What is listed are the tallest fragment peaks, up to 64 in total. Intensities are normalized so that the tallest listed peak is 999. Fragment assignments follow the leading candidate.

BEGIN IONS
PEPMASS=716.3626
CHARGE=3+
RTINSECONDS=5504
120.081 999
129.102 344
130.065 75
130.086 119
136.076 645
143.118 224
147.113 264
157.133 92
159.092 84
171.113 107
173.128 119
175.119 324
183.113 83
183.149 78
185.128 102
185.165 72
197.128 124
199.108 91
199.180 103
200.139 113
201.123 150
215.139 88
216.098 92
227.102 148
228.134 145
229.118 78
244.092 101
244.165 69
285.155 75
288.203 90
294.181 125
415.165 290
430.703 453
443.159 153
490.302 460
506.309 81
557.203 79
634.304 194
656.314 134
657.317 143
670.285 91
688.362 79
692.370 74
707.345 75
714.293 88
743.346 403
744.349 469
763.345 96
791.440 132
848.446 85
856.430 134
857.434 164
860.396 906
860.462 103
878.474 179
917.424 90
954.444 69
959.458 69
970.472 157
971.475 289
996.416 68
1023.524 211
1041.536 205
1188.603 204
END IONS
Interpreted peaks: 120.081: imm F, 860.396: y8+, 136.076: imm Y, 430.703: y8++, 129.102: a2+, 147.113: y1+, 1023.524: b10-H2O+, 1041.536: b10+, 1188.603: b11+, 634.304: y6+, 878.474: b9+, 201.123: int DL-CO, 227.102: int PE, 791.440: b8+, 197.128: int VP, 130.086: y1-NH3+, 860.462: b9-H2O+, 185.128: int IA, 763.345: y7+, 157.133: int IA-CO, 199.108: int PE-CO, 506.309: b5+, 229.118: int DL, 692.370: b7+, 959.458: y9+
Best candidate: VGVHIADVSYFVPEGSDLDK (secure, 99%)
Molecular formula: C97H147N23O32 | Calculated mass: 2146.0582 Da | Intensity explained: 52% | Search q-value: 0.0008 | Source protein: DIS3-like exonuclease 2 (DIS3L2, Q8IYB7) | Position in protein: 406-425 | Observed mass: 2146.066 Da | Order not fixed by the main ion series: V1-I5, A6-D7, G15-D19

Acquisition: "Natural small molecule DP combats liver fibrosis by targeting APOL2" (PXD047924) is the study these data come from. Sample source (organism): Homo sapiens. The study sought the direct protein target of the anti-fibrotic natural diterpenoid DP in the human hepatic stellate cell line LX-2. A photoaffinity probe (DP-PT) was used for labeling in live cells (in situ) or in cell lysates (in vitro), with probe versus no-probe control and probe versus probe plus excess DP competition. Peptides were produced with trypsin as the protease. Which instrument and fragmentation? Q Exactive and HCD.